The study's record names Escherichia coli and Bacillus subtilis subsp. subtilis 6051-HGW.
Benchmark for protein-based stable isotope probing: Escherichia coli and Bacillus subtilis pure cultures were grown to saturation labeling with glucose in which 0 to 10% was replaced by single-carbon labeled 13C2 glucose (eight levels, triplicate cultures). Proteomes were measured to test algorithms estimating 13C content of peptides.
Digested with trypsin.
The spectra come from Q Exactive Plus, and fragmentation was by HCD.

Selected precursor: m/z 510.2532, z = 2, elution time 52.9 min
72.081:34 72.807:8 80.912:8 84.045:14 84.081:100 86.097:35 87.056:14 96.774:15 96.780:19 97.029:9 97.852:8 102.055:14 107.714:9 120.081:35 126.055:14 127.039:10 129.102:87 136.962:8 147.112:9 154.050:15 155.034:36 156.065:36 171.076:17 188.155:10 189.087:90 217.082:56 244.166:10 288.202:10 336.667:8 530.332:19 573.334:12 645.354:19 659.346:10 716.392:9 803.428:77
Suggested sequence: SESADLELR
Match confidence: 0.99
PTMs: none
Mass error: -1.2 ppm
Intensity explained: 39%
Bonds covered: 5 of 8
Source protein: Uncharacterized isomerase YfhB (yfhB, O31570)
Position in protein: 54-62
Species: Bacillus subtilis
Peak identities:
72.081 34 none
72.807 8 none
80.912 8 none
84.045 14 E-H2O immonium
84.081 100 none
86.097 35 L/I immonium
87.056 14 none
96.774 15 none
96.780 19 none
97.029 9 none
97.852 8 none
102.055 14 E immonium
107.714 9 none
120.081 35 none
126.055 14 none
127.039 10 none
129.102 87 none
136.962 8 none
147.112 9 none
154.050 15 none
155.034 36 none
156.065 36 none
171.076 17 none
188.155 10 none
189.087 90 a2
217.082 56 b2
244.166 10 none
288.202 10 y2
336.667 8 none
530.332 19 y4
573.334 12 none
645.354 19 y5
659.346 10 none
716.392 9 y6
803.428 77 y7